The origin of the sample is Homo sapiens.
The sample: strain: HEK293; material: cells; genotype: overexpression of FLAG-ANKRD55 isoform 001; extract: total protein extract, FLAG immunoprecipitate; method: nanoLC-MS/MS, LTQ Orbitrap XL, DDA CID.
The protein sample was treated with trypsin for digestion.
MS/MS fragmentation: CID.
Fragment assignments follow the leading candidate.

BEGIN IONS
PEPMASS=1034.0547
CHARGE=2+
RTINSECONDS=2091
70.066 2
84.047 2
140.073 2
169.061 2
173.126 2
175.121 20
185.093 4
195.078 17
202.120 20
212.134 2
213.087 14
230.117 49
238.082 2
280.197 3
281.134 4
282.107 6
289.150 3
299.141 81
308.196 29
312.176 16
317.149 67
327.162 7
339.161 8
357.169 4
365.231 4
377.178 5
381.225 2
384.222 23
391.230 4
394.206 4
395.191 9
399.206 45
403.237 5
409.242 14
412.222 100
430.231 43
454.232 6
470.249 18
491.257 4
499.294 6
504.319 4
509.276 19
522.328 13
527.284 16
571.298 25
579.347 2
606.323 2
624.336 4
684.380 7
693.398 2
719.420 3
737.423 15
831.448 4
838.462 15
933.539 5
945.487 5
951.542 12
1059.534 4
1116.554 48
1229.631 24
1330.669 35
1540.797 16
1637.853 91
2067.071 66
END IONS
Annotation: 70.066 imm P | 175.121 y1 | 202.120 a2 | 213.087 b2-NH3 | 230.117 b2 | 289.150 a3 | 299.141 b3-H2O | 308.196 internal LPP | 312.176 y2 | 317.149 b3 | 399.206 y3 | 409.242 internal PPIT | 412.222 b4-H2O | 430.231 b4 | 470.249 y4 | 509.276 b5-H2O | 522.328 internal PPITL | 527.284 b5 | 571.298 y5 | 579.347 internal PPITLG | 606.323 b6-H2O | 624.336 b6 | 684.380 y6 | 719.420 b7-H2O | 737.423 b7 | 831.448 y7 | 838.462 b8 | 933.539 b9-H2O | 945.487 y8 | 951.542 b9 | 1059.534 y9 | 1116.554 y10 | 1229.631 y11 | 1330.669 y12 | 1540.797 y14 | 1637.853 y15
Candidate: TQSLPPITLGNNFLTASHR
Assignment confidence: 0.99
PTMs: none | Calculated mass: 2066.0909 Da | Error: +1.9 ppm | Matched intensity: 81% | Cleavages seen: 17 of 18 | Source protein: Ankyrin repeat domain-containing protein 55 (ANKRD55, Q3KP44) | Residues: 434-452 | Order not shown by the fragments: T1-Q2